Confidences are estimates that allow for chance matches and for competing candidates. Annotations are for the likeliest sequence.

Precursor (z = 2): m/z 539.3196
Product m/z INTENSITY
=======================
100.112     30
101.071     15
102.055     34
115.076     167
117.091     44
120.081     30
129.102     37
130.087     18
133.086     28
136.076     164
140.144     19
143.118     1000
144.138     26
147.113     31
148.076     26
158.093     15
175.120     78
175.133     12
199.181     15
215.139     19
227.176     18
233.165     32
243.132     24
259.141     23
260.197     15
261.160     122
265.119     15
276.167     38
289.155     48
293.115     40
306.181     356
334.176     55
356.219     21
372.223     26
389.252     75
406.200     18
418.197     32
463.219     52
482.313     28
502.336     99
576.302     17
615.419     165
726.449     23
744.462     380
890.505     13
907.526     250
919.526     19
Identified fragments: 175.120 is y1 | 276.167 is y2 | 389.252 is y3 | 502.336 is y4 | 615.419 is y5 | 744.462 is y6 | 907.526 is y7 | 334.176 is b2 | 463.219 is b3 | 576.302 is b4 | 158.093 is y1-NH3 | 259.141 is y2-NH3 | 372.223 is y3-NH3 | 726.449 is y6-H2O | 890.505 is y7-NH3 | 143.118 is a1 | 306.181 is a2 | 199.181 is int LI-CO | 215.139 is int IT | 227.176 is int LI | 243.132 is int EL | 265.119 is int YE-CO | 293.115 is int YE | 356.219 is int ELI | 406.200 is int YEL | 102.055 is Imm-E | 136.076 is Imm-Y
Possible identities:
- [Carbamidomethyl]-LYELIITR	85%
Mods: carbamidomethylation on the N-terminus
Precursor mass error: +1.5 ppm
Matched intensity: 80%
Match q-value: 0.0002
Organism: Homo sapiens
Residues whose order the peaks leave open: none

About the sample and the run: Species sampled: Homo sapiens. Sample details: material: skin stratum corneum (tape strip); clinical group: normal skin. Digest: trypsin. Instrument: Q Exactive (fragmentation by HCD).